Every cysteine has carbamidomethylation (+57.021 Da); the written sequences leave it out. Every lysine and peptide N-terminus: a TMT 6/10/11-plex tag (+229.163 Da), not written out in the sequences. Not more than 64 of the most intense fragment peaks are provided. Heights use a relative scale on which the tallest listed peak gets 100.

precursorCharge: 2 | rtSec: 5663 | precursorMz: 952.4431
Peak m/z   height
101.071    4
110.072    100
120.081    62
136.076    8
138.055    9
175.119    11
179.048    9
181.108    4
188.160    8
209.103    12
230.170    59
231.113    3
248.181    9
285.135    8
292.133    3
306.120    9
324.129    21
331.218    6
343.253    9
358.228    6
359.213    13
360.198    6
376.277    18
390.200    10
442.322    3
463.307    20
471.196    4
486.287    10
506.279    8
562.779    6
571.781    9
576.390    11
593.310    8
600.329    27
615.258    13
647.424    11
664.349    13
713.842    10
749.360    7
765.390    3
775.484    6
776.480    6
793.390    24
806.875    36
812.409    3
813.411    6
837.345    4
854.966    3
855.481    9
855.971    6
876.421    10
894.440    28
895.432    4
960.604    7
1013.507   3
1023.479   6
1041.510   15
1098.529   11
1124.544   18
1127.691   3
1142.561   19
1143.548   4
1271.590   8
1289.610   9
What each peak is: y1 (179.048) | y2 (292.133) | y5 (615.258) | b1 (359.213) | b2 (506.279) | b3 (593.310) | b4 (664.349) | b5 (793.390) | b6 (894.440) | b7 (1041.510) | b8 (1142.561) | b9 (1289.610) | b10++ (713.842) | b11++ (749.360) | b12++ (806.875) | b6-H2O (876.421) | b7-H2O (1023.479) | b8-H2O (1124.544) | b9-H2O (1271.590) | a1 (331.218) | a7 (1013.507) | internal HA-CO (181.108) | internal HA (209.103) | internal FH (285.135) | internal HAD (324.129) | internal FHAD (471.196) | Imm-H (110.072) | Imm-F (120.081) | cleaved tag (230.170)
ID: EFSAETFTFHADLC (99%)
PTMs: only the fixed ones; Molecular formula: C83[13C]4H123N18[15N]O27S; Calculated mass: 1902.8661 Da; Backbone bonds with an ion: 13 of 13; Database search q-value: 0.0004; Source protein: Albumin (ALB, P49064); Location: 525-538; Organism: Felis catus

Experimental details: The sample material stems from Felis catus. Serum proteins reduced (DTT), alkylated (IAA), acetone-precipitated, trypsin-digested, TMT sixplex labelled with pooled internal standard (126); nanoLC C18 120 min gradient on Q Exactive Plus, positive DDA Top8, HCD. The sample: material: serum. Digest: trypsin.